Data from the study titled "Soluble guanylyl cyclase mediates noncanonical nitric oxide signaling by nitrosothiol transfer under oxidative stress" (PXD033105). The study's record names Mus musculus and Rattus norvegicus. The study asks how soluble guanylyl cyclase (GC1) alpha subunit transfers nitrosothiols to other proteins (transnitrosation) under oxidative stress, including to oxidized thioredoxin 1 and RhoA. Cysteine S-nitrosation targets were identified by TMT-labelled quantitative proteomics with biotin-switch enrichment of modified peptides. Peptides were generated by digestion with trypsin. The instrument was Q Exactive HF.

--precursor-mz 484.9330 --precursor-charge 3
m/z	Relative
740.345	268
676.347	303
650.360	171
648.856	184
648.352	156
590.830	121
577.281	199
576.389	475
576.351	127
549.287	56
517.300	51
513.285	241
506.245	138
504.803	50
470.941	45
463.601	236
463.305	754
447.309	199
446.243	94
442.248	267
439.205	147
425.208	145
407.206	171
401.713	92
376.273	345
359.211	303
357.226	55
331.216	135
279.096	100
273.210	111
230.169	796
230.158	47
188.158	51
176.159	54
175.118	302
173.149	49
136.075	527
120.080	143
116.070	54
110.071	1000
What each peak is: 376.273: y1 +K[TMT6plex], 463.305: y2 +S, 576.389: y3 +L, 357.226: y4^2 +H, 359.211: b1 +[TMT6plex]-E, 506.245: b2 +M[Oxidation], 577.281: b3 +A, 740.345: b4 +Y, 439.205: b5^2 +H, 442.248: b2-64, 513.285: b3-64, 676.347: b4-64, 331.216: a1, 549.287: a3, 463.601: precursor-64^3, 110.071: imm. H, 136.075: imm. Y, 230.169: whole tag
Call: [TMT6plex]-EM[Oxidation]AYHLSK[TMT6plex]
Match probability: 99%
Mass error: -5.3 ppm; Matched intensity: 71%; Cleavages seen: 7 of 7; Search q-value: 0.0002; Observed mass: 1451.777 Da; Order not fixed by the main ion series: none